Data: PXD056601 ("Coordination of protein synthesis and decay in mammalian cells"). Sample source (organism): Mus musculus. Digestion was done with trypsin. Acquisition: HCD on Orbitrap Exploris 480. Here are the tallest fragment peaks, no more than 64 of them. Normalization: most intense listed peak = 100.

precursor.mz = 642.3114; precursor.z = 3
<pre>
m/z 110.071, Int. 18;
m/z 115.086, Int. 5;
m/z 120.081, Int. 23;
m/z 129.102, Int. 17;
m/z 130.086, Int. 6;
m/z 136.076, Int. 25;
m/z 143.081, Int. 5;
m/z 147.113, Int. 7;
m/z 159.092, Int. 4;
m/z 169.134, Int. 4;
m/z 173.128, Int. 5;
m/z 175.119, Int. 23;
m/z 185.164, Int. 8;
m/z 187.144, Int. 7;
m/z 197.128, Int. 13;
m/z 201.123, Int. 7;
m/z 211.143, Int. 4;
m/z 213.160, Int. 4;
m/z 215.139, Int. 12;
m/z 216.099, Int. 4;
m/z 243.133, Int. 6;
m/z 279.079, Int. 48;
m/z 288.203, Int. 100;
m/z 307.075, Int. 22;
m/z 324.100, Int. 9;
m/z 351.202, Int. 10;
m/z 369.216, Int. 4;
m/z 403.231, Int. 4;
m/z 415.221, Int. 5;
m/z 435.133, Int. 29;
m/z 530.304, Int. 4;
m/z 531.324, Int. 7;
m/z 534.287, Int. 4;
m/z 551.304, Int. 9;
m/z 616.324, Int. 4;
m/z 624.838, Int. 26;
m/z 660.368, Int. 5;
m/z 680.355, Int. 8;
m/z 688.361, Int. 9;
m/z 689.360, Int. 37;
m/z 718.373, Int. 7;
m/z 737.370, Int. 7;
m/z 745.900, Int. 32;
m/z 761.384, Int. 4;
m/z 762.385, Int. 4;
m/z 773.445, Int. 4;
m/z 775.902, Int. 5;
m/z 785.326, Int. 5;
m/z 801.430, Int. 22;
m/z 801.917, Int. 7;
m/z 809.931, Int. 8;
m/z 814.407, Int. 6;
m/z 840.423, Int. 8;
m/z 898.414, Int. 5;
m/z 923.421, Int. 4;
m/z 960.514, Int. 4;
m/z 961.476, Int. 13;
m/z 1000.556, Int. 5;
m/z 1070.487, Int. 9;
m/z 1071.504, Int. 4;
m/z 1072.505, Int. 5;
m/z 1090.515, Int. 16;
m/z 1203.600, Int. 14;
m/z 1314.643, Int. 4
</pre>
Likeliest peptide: C(+39.99)YQLEFGRDLEKDIR, 0.75
Fragment annotation:
120.081: immonium F
136.076: immonium Y
175.119: y1+
215.139: LE-CO internal
243.133: LE internal
279.079: a2+
288.203: y2+
307.075: b2+
403.231: y3+
435.133: b3+
531.324: y4+
551.304: y9++
616.324: y10-NH3++
624.838: y10++
660.368: y5+
680.355: y11-H2O++
689.360: y11++
745.900: y12++
773.445: y6+
809.931: y13++